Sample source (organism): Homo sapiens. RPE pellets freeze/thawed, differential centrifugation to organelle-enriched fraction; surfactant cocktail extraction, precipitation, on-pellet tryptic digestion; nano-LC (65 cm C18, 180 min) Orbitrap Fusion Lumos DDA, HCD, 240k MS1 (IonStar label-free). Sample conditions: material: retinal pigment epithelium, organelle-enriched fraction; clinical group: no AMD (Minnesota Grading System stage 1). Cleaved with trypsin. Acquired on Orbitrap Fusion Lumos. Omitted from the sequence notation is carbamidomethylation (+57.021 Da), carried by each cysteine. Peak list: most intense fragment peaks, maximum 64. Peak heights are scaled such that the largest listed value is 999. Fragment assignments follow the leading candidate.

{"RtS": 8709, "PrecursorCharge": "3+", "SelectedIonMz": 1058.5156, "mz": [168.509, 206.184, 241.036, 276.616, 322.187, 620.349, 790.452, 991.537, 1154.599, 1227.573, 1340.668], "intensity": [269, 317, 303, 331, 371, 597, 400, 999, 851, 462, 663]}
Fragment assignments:
mz,ion
322.187,y2+
620.349,y5+
790.452,y7+
991.537,y9+
1154.599,y10+
1340.668,y12+
ID: LALVDAGTGECWTFAQLDAYSNAVANLFR, probability 0.60